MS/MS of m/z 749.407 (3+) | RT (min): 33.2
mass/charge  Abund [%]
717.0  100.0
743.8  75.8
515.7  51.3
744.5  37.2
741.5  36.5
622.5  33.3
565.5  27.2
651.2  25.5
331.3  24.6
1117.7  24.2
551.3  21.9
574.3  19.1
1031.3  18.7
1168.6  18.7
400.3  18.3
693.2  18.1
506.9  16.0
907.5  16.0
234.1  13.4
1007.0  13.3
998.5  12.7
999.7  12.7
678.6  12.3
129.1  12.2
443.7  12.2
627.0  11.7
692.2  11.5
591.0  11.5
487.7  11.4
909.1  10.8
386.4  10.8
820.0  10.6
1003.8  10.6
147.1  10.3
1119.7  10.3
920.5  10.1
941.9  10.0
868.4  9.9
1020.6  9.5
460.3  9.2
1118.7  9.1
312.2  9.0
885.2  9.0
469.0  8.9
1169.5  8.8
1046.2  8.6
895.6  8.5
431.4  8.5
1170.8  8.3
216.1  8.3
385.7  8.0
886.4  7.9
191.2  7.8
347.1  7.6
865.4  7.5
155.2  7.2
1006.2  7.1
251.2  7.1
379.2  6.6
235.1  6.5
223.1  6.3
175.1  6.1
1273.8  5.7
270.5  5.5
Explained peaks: y1+ +K at 147.1, y2+ +S at 234.1, y3+ +L at 347.1, y4+ +I at 460.3, y10+ at 1003.8, y11+ +N at 1117.7, y13+ +GV at 1273.8, b3+ +HRH at 431.4, b7++ at 400.3, b8++ +S at 443.7, b10++ +SG at 515.7, b11++ +V at 565.5, b12++ +N at 622.5, b13++ +G at 651.2, b20++ at 1007.0, y1-H2O+ at 129.1, y21-H2O++ at 1046.2, b8-H2O+ at 868.4, b18-H2O++ at 885.2, b3++ or y2-H2O+ at 216.1, precursor-H2O+++ at 743.8, y11+ isotope at 1118.7
Proposed sequence: HRHPSLASSGVNGGTQLSILSK
Est. probability: 99%
PTMs: none; Calculated mass: 2245.1927 Da; Matched intensity: 40%; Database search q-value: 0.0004; Protein: Pituitary adenylate cyclase-activating polypeptide type I receptor (Adcyap1r1, P70205); Location: 458-479; Organism: Mus musculus; Measured neutral mass: 2245.199 Da; Residues whose order the peaks leave open: H1-H3, P4-A7, G14-S18

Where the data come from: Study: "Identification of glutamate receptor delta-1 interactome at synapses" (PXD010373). In terms of species, the sample is from Mus musculus. Experimental condition: strain: Swiss; material: brain synaptic membrane fraction; time: postnatal day 15; extract: immunoprecipitation, on-bead tryptic digest. The enzyme used for digestion was trypsin. The fragmentation method was HCD, and the measurements were made on Orbitrap Fusion Lumos. Low-resolution MS/MS; allow 0.5 m/z on fragment masses.